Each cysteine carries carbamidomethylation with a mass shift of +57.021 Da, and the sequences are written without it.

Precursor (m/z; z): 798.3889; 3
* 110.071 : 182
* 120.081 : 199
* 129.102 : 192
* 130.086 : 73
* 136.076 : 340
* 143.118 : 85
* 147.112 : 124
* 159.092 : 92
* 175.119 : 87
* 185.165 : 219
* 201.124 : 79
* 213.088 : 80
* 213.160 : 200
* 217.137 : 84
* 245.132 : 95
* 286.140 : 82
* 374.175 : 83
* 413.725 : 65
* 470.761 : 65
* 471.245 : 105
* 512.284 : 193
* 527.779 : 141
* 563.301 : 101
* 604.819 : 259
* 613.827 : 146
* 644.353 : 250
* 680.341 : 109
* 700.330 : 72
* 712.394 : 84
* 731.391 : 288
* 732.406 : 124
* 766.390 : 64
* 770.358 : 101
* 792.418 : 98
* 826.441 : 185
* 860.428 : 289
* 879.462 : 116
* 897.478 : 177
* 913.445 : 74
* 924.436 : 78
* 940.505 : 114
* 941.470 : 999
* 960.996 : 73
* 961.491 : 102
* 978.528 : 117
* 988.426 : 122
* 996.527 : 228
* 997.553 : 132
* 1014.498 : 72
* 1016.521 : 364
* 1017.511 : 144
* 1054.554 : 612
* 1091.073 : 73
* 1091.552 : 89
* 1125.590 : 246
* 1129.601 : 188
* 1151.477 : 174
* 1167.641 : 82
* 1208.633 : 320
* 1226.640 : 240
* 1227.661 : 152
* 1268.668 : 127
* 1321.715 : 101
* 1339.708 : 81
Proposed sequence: MLEPQTCQYILGVESPVICR 90%
Modifications: only the fixed ones; Calculated monoisotopic mass: 2392.1589 Da; Matched intensity: 35%; Backbone bonds with an ion: 11 of 19; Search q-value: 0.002; Order not fixed by the main ion series: M1-L2, P4-T6, C7-Q8, G12-V13, P16-C19
What each peak is:
  136.076 immonium Y
  175.119 y1
  217.137 a2
  245.132 b2
  286.140 int. GVE
  374.175 b3
  471.245 y8-H2O++
  644.353 y5
  700.330 b6
  731.391 y6
  860.428 y7
  941.470 y8-H2O
  988.426 b8
  1016.521 y9
  1129.601 y10
  1151.477 b9

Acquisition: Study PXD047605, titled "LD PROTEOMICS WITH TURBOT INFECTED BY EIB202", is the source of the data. Sampled organism(s): Scophthalmus maximus. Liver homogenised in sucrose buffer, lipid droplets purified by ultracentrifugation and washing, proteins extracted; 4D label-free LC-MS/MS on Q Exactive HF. Experimental condition: material: liver lipid droplets; time: 48 hours post-injection; treatment: PBS injection (control). enzyme=trypsin. Mass spectrometer: Q Exactive HF. Fragmentation method: HCD.